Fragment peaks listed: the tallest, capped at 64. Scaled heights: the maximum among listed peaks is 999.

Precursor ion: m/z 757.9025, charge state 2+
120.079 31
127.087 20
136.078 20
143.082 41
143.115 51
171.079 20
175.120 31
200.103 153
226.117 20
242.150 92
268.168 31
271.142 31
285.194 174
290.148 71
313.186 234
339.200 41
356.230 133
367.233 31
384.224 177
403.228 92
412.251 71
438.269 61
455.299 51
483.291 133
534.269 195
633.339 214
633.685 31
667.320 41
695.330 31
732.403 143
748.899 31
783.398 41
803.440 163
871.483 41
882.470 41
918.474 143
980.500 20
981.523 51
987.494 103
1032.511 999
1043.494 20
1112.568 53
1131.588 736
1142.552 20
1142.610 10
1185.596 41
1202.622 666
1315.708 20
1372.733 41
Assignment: AAGLAVNDAVVMIDR
How sure: almost certain, 99%
Runners-up: none in contention
Molecular formula: C64H111N19O21S
Calculated mass: 1513.7923 Da
Precursor mass error: -1.2 ppm
Share of listed intensity explained: 87%
From protein: Uridine 5'-monophosphate synthase (CEY00_Acc07790, A0A2R6RD45)
Protein's organism: Actinidia chinensis
Order taken from the database: none
Matched peaks:
| m/z | ion |
|---|---|
| 1032.511 | y_9 |
| 1131.588 | y_10 |
| 1202.622 | y_11 |
| 313.186 | b_4 |
| 633.339 | y_5 |
| 534.269 | y_4 |
| 384.224 | b_5 |
| 285.194 | a_4 |
| 803.440 | y_7 |
| 200.103 | b_3 |
| 732.403 | y_6 |
| 918.474 | y_8 |
| 356.230 | a_5 |
| 483.291 | b_6 |
| 242.150 | internal AGL |
| 403.228 | y_3 |
| 290.148 | y_2 |
| 1112.568 | b_12 |
| 455.299 | a_6 |
| 981.523 | b_11 |
| 143.082 | b_2 |
| 783.398 | b_9 |
| 882.470 | b_10 |
| 1185.596 | y_11-NH3 |
| 1372.733 | y_13 |
| 748.899 | precursor-H2O++ |
| 175.120 | y_1 |
| 695.330 | b_8-NH3 |
| 1315.708 | y_12 |

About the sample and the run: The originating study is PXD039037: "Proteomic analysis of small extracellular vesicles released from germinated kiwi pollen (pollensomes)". Sample organism: Actinidia chinensis. Extracellular vesicles (pollensomes) were isolated from the medium of kiwi pollen germinated in vitro and profiled by proteomics. The aim was to characterise the vesicle proteome and its markers such as ALIX homolog. Recorded for this sample: material: extracellular vesicles from pollen; treatment: germinated pollen; medium: germination medium (10% sucrose, boric acid, calcium nitrate). The digestion used trypsin. Acquisition was done on TripleTOF 6600.